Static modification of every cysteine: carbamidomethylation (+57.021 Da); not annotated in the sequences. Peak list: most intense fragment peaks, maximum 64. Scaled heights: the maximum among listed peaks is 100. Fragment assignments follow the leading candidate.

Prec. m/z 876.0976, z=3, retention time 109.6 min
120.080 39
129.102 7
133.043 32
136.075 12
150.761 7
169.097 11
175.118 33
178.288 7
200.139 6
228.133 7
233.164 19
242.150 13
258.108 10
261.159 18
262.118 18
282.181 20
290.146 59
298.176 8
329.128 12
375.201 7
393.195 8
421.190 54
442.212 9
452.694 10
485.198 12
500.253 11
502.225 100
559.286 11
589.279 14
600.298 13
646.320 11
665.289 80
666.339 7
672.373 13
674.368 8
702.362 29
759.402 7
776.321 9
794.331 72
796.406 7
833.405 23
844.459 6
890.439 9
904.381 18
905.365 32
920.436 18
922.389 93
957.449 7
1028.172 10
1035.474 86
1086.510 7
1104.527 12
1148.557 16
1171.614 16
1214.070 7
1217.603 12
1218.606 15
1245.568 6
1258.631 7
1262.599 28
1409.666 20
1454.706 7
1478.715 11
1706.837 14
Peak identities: 175.118: y1 +R, 290.146: y2 +D, 502.225: y4 +PD, 665.289: y5 +Y, 794.331: y6 +E, 922.389: y7 +Q, 1035.474: y8 +L, 1148.557: y9 +L, 1262.599: y10 +N, 1409.666: y11 +F, 1706.837: y14 +PSL, 261.159: b2 +FL, 421.190: b3 +C, 589.279: b5 +PA, 702.362: b6 +I, 833.405: b7 +M, 920.436: b8 +S, 1104.527: b10 +PS, 1217.603: b11 +L, 1478.715: b13 +FN, 485.198: y4-NH3, 776.321: y6-H2O, 904.381: y7-H2O, 905.365: y7-NH3, 452.694: y7-H2O++, 1245.568: y10-NH3, 1086.510: b10-H2O, 233.164: a2, 393.195: a3, 674.368: a6, 169.097: internal PA, 200.139: internal NL-CO, 228.133: internal NL, 242.150: internal LQ, 258.108: internal QE, 262.118: internal FN, 282.181: internal PAI, 298.176: internal PSL, 329.128: internal CPA, 375.201: internal LFN, 442.212: internal LCPA, 500.253: internal PAIMS, 559.286: internal PSLFN, 672.373: internal PSLFNL, 120.080: immonium F, 133.043: immonium C(cam), 136.075: immonium Y, 1218.606: b11 isotope
Top candidate: FLCPAIMSPSLFNLLQEYPDDR 0.99
Elemental formula: C119H180N28O35S2 | Calculated mass: 2625.2607 Da | Error: +3.9 ppm | Share of listed intensity explained: 90% | Cleavages seen: 17 of 21 | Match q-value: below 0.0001 | Observed mass: 2625.271 Da | Residues the ladder does not order: F1-L2, P4-A5, P9-S10, P19-D20

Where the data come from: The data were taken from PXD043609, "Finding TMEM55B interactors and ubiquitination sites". Biological source: Homo sapiens. Recorded for this sample: strain: U2OS; material: cells; genotype: overexpression of TMEM55B-GFP; extract: GFP immunoprecipitation, gel bands. The proteins were cleaved with trypsin. Acquisition: HCD on Orbitrap Fusion Lumos.